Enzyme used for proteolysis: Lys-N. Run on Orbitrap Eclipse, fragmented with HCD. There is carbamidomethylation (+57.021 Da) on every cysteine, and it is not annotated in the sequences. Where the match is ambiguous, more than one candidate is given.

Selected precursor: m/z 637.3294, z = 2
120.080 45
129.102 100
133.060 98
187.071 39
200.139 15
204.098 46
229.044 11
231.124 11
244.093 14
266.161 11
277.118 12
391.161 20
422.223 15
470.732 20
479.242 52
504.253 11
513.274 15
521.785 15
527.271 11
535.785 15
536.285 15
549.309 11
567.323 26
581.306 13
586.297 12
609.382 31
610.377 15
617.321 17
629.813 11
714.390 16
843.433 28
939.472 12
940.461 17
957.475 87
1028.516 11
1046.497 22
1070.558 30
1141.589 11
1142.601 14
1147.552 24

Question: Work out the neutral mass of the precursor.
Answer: Applying (m/z − 1.00728) × 2 yields 1272.644 Da.

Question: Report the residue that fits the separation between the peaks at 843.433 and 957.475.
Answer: The residue matching the gap of 114.042 is asparagine (N), residue mass 114.043.

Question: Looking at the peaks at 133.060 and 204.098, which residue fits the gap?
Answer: Gap 71.038: alanine (A), residue mass 71.037.

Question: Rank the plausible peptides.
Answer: KHSTIFENLAN, probability 99%

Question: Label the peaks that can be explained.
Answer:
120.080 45 immonium F
129.102 100 unknown
133.060 98 y1
187.071 39 y2-NH3
200.139 15 unknown
204.098 46 y2
229.044 11 unknown
231.124 11 unknown
244.093 14 int EN
266.161 11 b2
277.118 12 int FE
391.161 20 int FEN
422.223 15 b7²⁺
470.732 20 b8-NH3²⁺
479.242 52 b8²⁺
504.253 11 unknown
513.274 15 unknown
521.785 15 unknown
527.271 11 b9-NH3²⁺
535.785 15 b9²⁺
536.285 15 b9²⁺+i
549.309 11 b5-H2O
567.323 26 b5
581.306 13 unknown
586.297 12 unknown
609.382 31 unknown
610.377 15 unknown
617.321 17 unknown
629.813 11 unknown
714.390 16 b6
843.433 28 b7
939.472 12 b8-H2O
940.461 17 unknown
957.475 87 b8
1028.516 11 unknown
1046.497 22 unknown
1070.558 30 b9
1141.589 11 b10
1142.601 14 b10+i
1147.552 24 unknown

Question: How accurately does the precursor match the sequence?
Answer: The m/z should be 637.3304 in theory, so the error is -1.6 ppm.

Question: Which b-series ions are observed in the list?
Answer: b2, b5, b6, b7, b8, b9 and b10.